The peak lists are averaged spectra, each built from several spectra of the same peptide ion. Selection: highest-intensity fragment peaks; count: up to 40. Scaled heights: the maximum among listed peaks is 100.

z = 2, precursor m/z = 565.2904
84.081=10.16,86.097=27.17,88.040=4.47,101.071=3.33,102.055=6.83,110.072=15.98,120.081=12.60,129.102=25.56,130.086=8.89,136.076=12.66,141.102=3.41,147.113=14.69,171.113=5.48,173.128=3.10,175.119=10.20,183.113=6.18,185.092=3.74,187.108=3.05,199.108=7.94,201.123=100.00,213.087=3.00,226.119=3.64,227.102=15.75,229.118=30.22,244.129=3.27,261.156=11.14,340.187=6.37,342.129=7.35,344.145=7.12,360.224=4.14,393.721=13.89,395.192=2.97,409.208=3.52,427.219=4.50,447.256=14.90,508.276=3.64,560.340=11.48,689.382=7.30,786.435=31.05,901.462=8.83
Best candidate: DLDPEISVNK
Certainty: 0.99
Peak annotations: 201.123 = a2, 786.435 = y7, 229.118 = b2, 86.097 = immonium L/I, 129.102 = y1-H2O, 227.102 = int PE, 447.256 = y4, 147.113 = y1, 393.721 = y7^2, 560.340 = y5, 261.156 = y2, 84.081 = immonium K-NH3, 130.086 = y1-NH3, 901.462 = y8, 199.108 = int PE-CO, 342.129 = int DPE, 689.382 = y6, 344.145 = b3, 102.055 = immonium E, 340.187 = int PEI, 427.219 = int PEIS, 88.040 = a1, 360.224 = y3, 185.092 = int DP-CO, 244.129 = y2-NH3, 187.108 = int SV, 213.087 = int DP

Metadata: This one is from Escherichia coli. Fragmentation used: HCD.